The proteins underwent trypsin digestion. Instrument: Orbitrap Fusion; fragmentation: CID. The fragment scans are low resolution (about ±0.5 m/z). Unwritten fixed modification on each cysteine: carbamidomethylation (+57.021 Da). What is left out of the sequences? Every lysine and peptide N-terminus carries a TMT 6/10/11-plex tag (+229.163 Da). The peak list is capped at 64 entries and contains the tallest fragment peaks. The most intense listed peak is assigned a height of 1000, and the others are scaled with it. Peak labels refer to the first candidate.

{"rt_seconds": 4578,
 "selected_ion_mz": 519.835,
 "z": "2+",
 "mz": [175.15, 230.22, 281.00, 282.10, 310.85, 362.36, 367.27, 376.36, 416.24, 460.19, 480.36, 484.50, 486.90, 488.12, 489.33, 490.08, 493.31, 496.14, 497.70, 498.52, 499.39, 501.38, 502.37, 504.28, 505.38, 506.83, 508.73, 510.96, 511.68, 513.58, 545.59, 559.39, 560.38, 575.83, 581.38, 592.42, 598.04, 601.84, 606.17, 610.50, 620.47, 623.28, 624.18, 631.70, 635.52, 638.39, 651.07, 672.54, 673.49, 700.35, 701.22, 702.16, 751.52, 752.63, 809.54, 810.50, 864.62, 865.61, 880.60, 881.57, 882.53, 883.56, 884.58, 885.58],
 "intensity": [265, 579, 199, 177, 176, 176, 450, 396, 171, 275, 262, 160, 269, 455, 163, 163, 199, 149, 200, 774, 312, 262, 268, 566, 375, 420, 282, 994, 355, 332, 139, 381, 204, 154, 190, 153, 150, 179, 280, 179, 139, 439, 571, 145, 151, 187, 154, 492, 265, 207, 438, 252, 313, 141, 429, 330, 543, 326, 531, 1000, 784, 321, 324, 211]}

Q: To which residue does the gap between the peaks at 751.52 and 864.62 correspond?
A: Subtraction gives 113.10, which matches the residue mass of leucine or isoleucine (L/I) (113.08).

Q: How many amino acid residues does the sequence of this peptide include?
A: Its length is 7 residues.

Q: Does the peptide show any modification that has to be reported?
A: Nope.

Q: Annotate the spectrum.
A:
y1 +R: 175.15
y4 +TLL: 502.37
y5 +G: 559.39
y6 +L: 672.54
b1 +H: 367.27
b2 +L: 480.36
b4 +GT: 638.39
b5 +L: 751.52
b6 +L: 864.62
b4-18: 620.47
parent-18^2: 510.96
y6 iso1: 673.49
b5 iso1: 752.63
b6 iso1: 865.61

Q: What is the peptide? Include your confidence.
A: HLGTLLR (high)

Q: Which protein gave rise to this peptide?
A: Chaperone Ric-8A (RIC8A, Q9NPQ8), residues 250 to 256.

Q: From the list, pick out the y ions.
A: y1, y4, y5 and y6.

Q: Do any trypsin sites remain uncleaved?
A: Missed sites: 0.

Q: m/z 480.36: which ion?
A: m/z 480.36 represents b2, namely the first 2 residues (HL), charge 1+.